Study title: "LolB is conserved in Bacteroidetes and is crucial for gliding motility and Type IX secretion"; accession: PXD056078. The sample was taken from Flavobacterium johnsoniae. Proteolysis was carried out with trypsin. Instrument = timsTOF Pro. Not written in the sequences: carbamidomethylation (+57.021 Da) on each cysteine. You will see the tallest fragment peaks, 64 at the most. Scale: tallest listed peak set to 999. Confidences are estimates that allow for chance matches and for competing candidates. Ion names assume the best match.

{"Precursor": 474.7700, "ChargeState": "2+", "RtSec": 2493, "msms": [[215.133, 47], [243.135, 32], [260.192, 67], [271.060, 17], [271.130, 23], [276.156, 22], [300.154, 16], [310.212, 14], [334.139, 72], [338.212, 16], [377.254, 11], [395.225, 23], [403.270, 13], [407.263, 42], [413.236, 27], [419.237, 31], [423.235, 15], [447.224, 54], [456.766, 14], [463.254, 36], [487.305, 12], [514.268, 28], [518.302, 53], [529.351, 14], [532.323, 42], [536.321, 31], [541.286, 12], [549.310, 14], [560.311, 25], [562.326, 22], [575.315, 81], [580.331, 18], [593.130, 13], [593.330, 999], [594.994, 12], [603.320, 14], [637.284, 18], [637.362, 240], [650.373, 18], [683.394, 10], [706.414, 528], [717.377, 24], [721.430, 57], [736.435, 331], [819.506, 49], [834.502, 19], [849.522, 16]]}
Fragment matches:
260.19	y2 +LK
407.26	y3 +F
593.33	y5 +GE
706.41	y6 +I
819.51	y7 +L
243.14	b2 +EL
413.24	b4 +IG
518.30	y4-H2O
575.32	y5-H2O
338.21	b3-H2O
395.23	b4-H2O
300.15	internal IGE
334.14	internal GEF
447.22	internal IGEF
Top candidate: ELIGEFLK [90%]
Modified residues: none
Formula: C45H73N9O13
Monoisotopic mass: 947.5328 Da
Precursor error: -7.7 ppm
Intensity explained: 63%
Backbone bonds with an ion: 6 of 7
Neutral mass: 947.525 Da